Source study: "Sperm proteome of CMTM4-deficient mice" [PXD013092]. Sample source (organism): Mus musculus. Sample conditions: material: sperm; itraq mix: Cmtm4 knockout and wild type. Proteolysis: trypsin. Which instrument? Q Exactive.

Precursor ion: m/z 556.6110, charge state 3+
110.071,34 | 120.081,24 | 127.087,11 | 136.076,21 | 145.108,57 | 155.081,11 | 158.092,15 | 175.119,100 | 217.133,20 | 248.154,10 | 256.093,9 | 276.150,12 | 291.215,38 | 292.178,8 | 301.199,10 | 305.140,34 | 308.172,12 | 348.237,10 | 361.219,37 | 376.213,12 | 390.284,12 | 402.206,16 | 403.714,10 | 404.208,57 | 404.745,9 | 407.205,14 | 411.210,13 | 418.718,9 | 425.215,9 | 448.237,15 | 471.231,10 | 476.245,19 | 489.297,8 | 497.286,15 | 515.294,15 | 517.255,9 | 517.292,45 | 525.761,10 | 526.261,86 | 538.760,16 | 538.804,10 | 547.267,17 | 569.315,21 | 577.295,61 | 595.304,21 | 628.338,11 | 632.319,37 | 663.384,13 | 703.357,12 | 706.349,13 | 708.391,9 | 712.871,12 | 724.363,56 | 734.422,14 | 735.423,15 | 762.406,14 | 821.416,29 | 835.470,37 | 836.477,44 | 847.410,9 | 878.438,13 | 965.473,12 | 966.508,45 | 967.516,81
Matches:
1) [+144.1021]-C[+57.0215]VIN[+0.9840]ASGPFTDSVR (prob. 0.99)
Mods: an iTRAQ 4-plex tag on the N-terminus, carbamidomethylation on C1 and deamidation on N4 | Molecular formula: C68[13C]3H114N19[15N]O24S | Calculated monoisotopic mass: 1666.8107 Da | Explained intensity: 47%
Matched peaks:
  120.081 immonium F
  127.087 internal GP-CO
  145.108 whole tag
  155.081 internal GP
  158.092 y_1-NH3
  175.119 y_1
  305.140 b_1
  361.219 y_3
  376.213 a_2
  402.206 y_7-H2O++
  404.208 b_2
  411.210 y_7++
  476.245 y_4
  489.297 a_3
  517.292 b_3
  577.295 y_5
  632.319 b_4
  703.357 b_5
  706.349 y_6-H2O
  724.363 y_6
  821.416 y_7
  847.410 b_7
  878.438 y_8
  965.473 y_9